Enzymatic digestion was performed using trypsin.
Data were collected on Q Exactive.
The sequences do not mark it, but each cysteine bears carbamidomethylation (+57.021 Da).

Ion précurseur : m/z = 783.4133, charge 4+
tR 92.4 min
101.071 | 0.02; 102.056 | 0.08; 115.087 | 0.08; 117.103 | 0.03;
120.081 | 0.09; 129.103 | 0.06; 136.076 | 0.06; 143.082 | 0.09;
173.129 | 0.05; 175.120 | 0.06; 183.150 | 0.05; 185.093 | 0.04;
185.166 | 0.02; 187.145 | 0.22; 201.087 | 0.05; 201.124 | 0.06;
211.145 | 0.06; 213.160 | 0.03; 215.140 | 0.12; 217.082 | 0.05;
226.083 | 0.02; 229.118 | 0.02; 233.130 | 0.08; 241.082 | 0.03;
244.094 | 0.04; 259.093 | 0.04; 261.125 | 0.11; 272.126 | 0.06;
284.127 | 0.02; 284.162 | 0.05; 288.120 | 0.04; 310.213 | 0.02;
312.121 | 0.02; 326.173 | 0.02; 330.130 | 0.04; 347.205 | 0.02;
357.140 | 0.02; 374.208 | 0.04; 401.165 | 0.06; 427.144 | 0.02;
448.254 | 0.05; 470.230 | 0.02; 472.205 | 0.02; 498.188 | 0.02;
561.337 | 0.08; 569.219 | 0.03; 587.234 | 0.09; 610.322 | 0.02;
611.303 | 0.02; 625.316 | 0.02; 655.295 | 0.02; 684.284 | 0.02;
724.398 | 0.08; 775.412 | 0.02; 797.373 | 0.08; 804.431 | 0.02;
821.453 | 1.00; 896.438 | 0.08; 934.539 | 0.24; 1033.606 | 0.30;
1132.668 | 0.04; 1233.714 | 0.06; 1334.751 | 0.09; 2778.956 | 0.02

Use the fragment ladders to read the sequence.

Neutral precursor mass: 3129.624 Da, from m/z 783.4133 at charge 4+.

y ladder (C-terminus first), start = water + proton (19.018):
y1 175.120: +156.102 = R
y3 347.205: +172.085 = a gap, perhaps A + T
y4 448.254: +101.049 = T
y5 561.337: +113.083 = L/I
y6 724.398: +163.061 = Y
y7 821.453: +97.055 = P
y8 934.539: +113.086 = L/I
y9 1033.606: +99.067 = V
y10 1132.668: +99.062 = V
y11 1233.714: +101.046 = T
y12 1334.751: +101.037 = T
Delta (MH+ - last y): 1795.88 = an unresolved gap

With a proton (1.007) as the starting point, the b ladder from the N-terminus reads:
b2 143.082: +142.075 = maybe A + A
b3 272.126: +129.044 = E
b4 401.165: +129.039 = E
b5 472.205: +71.040 = A
b6 587.234: +115.029 = D
b7 684.284: +97.050 = P
b8 797.373: +113.089 = L/I
b9 896.438: +99.065 = V

From b 896.438, y 1334.751 and the neutral mass: 900.45 = an unresolved gap

Sequence with mass gaps: [142.075 Da]EEADPLV[900.45 Da]TTVVLPYLT[172.085 Da]R. Leu and Ile weigh the same, so both are written L.

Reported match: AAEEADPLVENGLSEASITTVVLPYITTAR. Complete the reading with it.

Gap 142.075 -> AA (142.074)
Gap 900.45 -> ENGLSEASI (900.419)
Gap 172.085 -> TA (172.085)
Calculated mass 3129.608 Da; observed 3129.624 Da.

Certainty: almost certain, 99%
Identified fragments: y1 (175.120), y3 (347.205), y4 (448.254), y5 (561.337), y6 (724.398), y7 (821.453), y8 (934.539), y9 (1033.606), y10 (1132.668), y11 (1233.714), y12 (1334.751), b2 (143.082), b3 (272.126), b4 (401.165), b5 (472.205), b6 (587.234), b7 (684.284), b8 (797.373), b9 (896.438), y7-NH3 (804.431), b6-H2O (569.219), a2 (115.087), int(LS-CO) (173.129), int(PL-CO) (183.150), int(LV-CO) (185.166), int(IT-CO) (187.145), int(AE) (201.087), int(LS) (201.124), int(PL) (211.145), int(LV) (213.160), int(IT) (215.140), int(SE) (217.082), int(EN-H2O) (226.083), int(VE) (229.118), int(PY-CO) (233.130), int(EE-H2O) (241.082), int(EN) (244.094), int(EE) (259.093), int(PY) (261.125), int(ADP) (284.127), int(SEA) (288.120), int(PLV) (310.213), int(AEE-H2O) (312.121), int(DPL) (326.173), int(AEE) (330.130), int(LPY) (374.208), int(PLVENG) (610.322), immonium E (102.056), immonium Y (136.076)